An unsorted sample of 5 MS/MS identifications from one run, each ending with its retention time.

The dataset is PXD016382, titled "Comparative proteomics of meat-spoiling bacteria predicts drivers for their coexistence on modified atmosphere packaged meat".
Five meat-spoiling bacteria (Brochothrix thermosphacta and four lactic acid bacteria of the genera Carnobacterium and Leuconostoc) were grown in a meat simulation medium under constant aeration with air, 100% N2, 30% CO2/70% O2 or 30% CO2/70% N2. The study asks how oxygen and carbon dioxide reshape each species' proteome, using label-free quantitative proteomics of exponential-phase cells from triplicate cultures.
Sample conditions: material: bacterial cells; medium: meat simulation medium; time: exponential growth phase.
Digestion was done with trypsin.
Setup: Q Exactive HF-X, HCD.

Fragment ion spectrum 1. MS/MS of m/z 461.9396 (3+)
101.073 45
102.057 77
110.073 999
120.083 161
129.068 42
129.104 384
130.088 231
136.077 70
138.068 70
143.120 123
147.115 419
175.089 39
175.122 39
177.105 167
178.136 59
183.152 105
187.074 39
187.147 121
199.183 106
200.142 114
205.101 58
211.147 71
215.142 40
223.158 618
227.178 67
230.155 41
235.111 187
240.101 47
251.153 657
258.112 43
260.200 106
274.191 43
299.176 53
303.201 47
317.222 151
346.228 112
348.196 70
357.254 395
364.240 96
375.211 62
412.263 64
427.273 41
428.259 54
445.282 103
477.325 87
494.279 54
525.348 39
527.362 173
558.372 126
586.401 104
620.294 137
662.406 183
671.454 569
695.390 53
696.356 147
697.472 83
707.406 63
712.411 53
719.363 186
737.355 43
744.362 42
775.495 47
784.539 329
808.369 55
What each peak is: y(1)+ (147.115), y(2)+ (260.200), y(3)+ (357.254), y(5)+ (527.362), y(7)+ (697.472), y(12)+++ (428.259), b(2)+ (230.155), b(7)+ (744.362), y(1)-H2O+ (129.104), y(1)-NH3+ (130.088), imm Q (101.073), imm E (102.057)
ID: TKEQAEGLGIPLK [99%]
Likely interfering peptide: HLLIQGLK, 2+, precursor 461.30. Ions: b(2)+ (251.153), y(3)+ (317.222), b(3)+ (364.240), y(4)+ (445.282), b(4)+ (477.325), y(5)+ (558.372), b(6)+ (662.406), y(6)+ (671.454), b(7)+ (775.495), y(7)+ (784.539)
RT (min): 40.3

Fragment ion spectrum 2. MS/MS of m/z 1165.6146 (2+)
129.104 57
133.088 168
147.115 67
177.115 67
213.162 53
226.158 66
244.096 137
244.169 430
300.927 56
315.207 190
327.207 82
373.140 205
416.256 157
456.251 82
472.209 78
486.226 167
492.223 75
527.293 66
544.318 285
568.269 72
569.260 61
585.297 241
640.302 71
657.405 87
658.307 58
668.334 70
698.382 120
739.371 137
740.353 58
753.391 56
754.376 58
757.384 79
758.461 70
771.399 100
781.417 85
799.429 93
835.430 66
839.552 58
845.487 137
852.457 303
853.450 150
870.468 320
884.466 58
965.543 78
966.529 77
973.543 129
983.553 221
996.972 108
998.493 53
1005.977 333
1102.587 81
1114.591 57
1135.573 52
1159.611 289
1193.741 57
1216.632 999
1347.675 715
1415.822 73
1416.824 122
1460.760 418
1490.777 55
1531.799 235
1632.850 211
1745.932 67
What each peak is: y(1)+ (147.115), y(2)+ (244.169), y(3)+ (315.207), y(4)+ (416.256), y(5)+ (544.318), y(6)+ (657.405), y(8)+ (845.487), y(9)+ (973.543), y(10)+ (1102.587), y(11)+ (1159.611), y(12)+ (1216.632), y(13)+ (1347.675), y(14)+ (1460.760), y(15)+ (1531.799), y(16)+ (1632.850), y(17)+ (1745.932), b(2)+ (213.162), b(3)+ (327.207), b(4)+ (456.251), b(5)+ (585.297), b(6)+ (698.382), b(7)+ (799.429), b(8)+ (870.468), b(9)+ (983.553), b(10)+ (1114.591), y(1)-H2O+ (129.104), y(2)-H2O+ (226.158), y(5)-NH3+ (527.293), b(5)-NH3+ (568.269), b(7)-H2O+ (781.417), b(8)-H2O+ (852.457), b(8)-NH3+ (853.450), b(9)-H2O+ (965.543), b(9)-NH3+ (966.529), internal NE (244.096), internal NEE (373.140), internal VNEE (472.209), internal NEEL (486.226)
ID: IVNEELTALMGGEQSTIQTAPK [99%]
RT (min): 54.9

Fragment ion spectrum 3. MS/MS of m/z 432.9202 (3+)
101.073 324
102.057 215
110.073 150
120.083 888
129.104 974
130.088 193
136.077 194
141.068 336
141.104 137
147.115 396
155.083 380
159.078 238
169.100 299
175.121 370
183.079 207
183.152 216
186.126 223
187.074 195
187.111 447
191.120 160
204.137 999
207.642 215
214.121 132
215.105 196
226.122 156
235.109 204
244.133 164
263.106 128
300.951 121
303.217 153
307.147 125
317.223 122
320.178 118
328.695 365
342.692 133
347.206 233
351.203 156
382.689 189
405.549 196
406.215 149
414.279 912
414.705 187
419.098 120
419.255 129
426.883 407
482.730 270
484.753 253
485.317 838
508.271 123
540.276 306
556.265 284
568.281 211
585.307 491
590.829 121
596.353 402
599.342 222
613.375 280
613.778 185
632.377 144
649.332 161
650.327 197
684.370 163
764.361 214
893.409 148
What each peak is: y(1)+ (147.115), y(2)+ (204.137), y(3)+ (317.223), y(4)+ (414.279), y(4)++ (207.642), y(5)+ (485.317), y(6)+ (613.375), y(12)++ (599.342), b(2)+ (215.105), b(6)+ (585.307), b(7)++ (342.692), y(1)-H2O+ (129.104), y(1)-NH3+ (130.088), y(2)-H2O+ (186.126), y(6)-NH3+ (596.353), y(12)-NH3++ (590.829), b(6)-NH3+ (568.281), a(2)+ (187.111), imm Q (101.073)
ID: VDKAGNVQAPIGK [99%]
RT (min): 28.8

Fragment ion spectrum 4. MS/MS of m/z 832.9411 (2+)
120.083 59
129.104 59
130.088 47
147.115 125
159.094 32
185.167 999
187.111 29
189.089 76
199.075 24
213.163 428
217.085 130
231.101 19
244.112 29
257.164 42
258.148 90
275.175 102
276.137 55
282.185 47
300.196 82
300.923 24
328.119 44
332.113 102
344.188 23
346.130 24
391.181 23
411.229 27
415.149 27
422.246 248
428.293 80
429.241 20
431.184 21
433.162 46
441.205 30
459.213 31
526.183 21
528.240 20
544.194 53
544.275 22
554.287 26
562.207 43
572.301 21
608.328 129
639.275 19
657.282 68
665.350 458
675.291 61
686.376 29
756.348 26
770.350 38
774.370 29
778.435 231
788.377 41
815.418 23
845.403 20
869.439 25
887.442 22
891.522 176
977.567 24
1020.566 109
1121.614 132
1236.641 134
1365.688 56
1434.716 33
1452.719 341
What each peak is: y(1)+ (147.115), y(2)+ (275.175), y(3)+ (422.246), y(4)+ (608.328), y(5)+ (665.350), y(6)+ (778.435), y(7)+ (891.522), y(8)+ (1020.566), y(9)+ (1121.614), y(10)+ (1236.641), y(11)+ (1365.688), y(12)+ (1452.719), b(2)+ (213.163), b(3)+ (300.196), b(4)+ (429.241), b(8)+ (887.442), y(1)-H2O+ (129.104), y(1)-NH3+ (130.088), y(2)-H2O+ (257.164), y(2)-NH3+ (258.148), y(12)-H2O+ (1434.716), b(3)-H2O+ (282.185), b(4)-H2O+ (411.229), b(7)-H2O+ (756.348), b(8)-H2O+ (869.439), a(2)+ (185.167), internal VS (187.111), internal SE-CO (189.089), internal SE-H2O (199.075), internal SE (217.085), internal TE (231.101), internal GW (244.112), internal FQ (276.137), internal EDT-H2O (328.119), internal SED (332.113), internal TEL (344.188), internal EDT (346.130), internal GWF (391.181), internal VSED (431.184), internal SEDT (433.162), internal DTEL (459.213), imm F (120.083), imm W (159.094)
ID: LVSEDTELLGWFQK [99%]
RT (min): 60.3

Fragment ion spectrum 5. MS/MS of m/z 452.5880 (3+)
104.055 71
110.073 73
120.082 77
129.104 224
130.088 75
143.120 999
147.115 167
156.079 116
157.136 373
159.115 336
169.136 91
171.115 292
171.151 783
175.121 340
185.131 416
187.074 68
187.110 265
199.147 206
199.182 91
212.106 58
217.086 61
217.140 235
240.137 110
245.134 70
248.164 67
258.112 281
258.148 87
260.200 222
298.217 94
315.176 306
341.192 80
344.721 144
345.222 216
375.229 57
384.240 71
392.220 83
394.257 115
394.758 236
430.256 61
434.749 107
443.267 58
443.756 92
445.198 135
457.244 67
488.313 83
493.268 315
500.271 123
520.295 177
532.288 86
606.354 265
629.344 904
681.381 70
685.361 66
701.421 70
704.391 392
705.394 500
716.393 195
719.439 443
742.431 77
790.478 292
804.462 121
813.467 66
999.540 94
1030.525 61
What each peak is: y(1)+ (175.121), y(5)+ (532.288), y(6)+ (629.344), y(6)++ (315.176), y(7)+ (742.431), y(8)+ (813.467), y(10)+ (999.540), y(10)++ (500.271), b(2)+ (171.115), b(3)+ (258.148), b(3)-H2O+ (240.137), a(2)+ (143.120), internal PGG (212.106), internal ADA (258.112)
ID: GLSVADALPGGKDR [99%]
RT (min): 40.7